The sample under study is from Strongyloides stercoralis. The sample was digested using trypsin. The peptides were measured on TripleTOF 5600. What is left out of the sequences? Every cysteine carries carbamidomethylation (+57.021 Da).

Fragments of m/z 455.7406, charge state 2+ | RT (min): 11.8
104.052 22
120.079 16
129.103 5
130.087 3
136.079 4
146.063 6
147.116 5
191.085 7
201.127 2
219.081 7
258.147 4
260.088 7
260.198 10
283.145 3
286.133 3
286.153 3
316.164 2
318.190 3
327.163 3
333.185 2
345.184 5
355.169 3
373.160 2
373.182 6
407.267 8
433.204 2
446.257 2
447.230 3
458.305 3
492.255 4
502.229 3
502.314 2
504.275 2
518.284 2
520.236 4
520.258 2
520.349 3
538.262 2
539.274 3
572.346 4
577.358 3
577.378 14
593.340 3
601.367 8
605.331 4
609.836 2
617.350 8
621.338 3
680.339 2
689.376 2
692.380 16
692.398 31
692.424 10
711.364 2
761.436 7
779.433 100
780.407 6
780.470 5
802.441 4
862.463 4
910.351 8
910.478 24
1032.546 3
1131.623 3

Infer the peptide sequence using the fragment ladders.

The 2+ precursor at m/z 455.7406 corresponds to a neutral mass of 909.467 Da.

y series, C-terminal residue first, counted from water plus a proton (19.018):
y2 260.198: +241.180 = a gap that fits K + L/I (order open)
y3 407.267: +147.069 = F
y4 520.349: +113.082 = L/I
y5 577.378: +57.029 = G
y6 692.398: +115.020 = D
y7 779.433: +87.035 = S
Last y ion to MH+: 131.04 = M

Reading, N- to C-terminus: MSDGLF[241.180 Da] (unresolved stretches are given as masses). L stands for leucine or isoleucine, which have the same mass.

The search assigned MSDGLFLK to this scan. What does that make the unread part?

The gap of 241.180 is LK, calculated 241.179.
Its calculated mass is 909.463 Da, and the precursor gives 909.467.

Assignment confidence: 99%
Fragment matches: 779.433 is y7; 692.398 is y6; 910.478 is prec; 104.052 is imm M; 577.378 is y5; 260.198 is y2; 407.267 is y3; 219.081 is b2; 191.085 is a2; 260.088 is internal SDG; 129.103 is y1-18; 130.087 is y1-17; 447.230 is prec-17(2+); 520.349 is y4